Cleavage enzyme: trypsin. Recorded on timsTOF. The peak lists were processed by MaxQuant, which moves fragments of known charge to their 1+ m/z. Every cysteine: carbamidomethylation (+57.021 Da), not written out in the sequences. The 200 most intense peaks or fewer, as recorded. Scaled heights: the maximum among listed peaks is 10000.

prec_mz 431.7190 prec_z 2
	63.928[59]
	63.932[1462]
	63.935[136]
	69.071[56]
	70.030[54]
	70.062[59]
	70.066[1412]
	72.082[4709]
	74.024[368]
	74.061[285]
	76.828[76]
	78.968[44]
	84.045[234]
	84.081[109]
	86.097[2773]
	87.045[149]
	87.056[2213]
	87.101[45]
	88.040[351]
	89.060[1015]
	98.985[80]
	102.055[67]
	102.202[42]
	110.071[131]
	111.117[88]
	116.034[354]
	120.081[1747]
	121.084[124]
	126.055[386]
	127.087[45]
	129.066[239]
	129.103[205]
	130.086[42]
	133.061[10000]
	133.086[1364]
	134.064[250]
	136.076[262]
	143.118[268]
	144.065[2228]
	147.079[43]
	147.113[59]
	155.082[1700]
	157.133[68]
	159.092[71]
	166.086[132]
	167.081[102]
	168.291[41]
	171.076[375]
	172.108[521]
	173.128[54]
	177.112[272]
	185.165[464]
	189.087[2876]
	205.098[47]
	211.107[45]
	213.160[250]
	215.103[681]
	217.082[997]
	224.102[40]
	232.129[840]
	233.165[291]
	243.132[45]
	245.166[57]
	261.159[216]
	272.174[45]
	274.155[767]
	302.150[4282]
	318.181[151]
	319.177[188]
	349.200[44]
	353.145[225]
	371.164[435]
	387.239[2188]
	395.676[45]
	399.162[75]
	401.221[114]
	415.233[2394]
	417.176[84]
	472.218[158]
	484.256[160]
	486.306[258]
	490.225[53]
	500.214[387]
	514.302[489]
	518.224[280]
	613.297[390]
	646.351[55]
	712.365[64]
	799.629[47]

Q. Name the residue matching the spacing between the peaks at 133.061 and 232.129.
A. A difference of 99.068 is observed; it matches valine (V), residue mass 99.068.

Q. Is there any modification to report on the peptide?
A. Negative.

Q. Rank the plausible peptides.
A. DTPGFIVN - 98%

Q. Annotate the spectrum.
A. 133.061 = y1 | 232.129 = y2 | 646.351 = y6 | 217.082 = b2 | 518.224 = b5 | 116.034 = y1-NH3 | 215.103 = y2-NH3 | 353.145 = b4-H2O | 500.214 = b5-H2O | 613.297 = b6-H2O | 712.365 = b7-H2O | 88.040 = a1 | 189.087 = a2 | 127.087 = internal PG-CO | 155.082 = internal PG | 185.165 = internal IV-CO | 205.098 = internal GF | 213.160 = internal IV | 233.165 = internal FI-CO | 261.159 = internal FI | 302.150 = internal PGF | 318.181 = internal GFI | 415.233 = internal PGFI | 514.302 = internal PGFIV | 70.066 = immonium P | 72.082 = immonium V | 74.061 = immonium T | 86.097 = immonium L/I | 87.056 = immonium N | 120.081 = immonium F | 87.101 = immonium L/I isotope | 121.084 = immonium F isotope | 134.064 = y1 isotope

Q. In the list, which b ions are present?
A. b2 and b5.

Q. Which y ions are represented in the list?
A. y1, y2 and y6.

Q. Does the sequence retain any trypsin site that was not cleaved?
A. Zero missed sites.

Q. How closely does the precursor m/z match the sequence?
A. From the calculated m/z, 431.7189, an error of +0.2 ppm follows.